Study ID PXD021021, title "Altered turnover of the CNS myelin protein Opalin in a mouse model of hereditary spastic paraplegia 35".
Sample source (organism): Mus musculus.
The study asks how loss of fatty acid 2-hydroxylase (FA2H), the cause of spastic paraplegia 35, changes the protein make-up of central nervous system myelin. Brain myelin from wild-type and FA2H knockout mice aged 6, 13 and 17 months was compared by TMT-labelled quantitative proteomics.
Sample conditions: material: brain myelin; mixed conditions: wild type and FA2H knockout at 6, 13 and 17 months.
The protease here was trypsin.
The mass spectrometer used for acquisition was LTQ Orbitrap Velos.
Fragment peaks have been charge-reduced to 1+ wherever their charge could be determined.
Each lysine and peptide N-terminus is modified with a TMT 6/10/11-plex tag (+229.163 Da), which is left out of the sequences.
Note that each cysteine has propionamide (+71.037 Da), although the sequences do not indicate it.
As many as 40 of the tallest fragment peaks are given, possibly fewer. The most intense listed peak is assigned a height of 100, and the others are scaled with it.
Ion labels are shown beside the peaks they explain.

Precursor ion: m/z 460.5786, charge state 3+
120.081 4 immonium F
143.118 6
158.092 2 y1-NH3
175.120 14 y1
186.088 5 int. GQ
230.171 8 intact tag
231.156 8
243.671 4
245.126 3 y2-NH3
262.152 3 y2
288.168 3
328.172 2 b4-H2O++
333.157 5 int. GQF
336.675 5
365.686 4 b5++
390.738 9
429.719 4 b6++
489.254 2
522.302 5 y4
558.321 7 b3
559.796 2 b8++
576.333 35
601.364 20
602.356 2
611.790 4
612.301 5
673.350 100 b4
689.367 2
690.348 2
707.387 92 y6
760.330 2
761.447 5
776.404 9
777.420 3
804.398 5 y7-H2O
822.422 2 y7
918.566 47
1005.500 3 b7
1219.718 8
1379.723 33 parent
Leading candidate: GRDN(deam)GQFLSR [firm]
Calculated mass: 1378.7156 Da; Cleavages seen: 7 of 9; Source protein: ArfGAP with dual PH domains 1 (Adap1, E9PY16); Protein positions: 140-149; Taxon: Mus musculus; Stretches of unproven order: G1-D3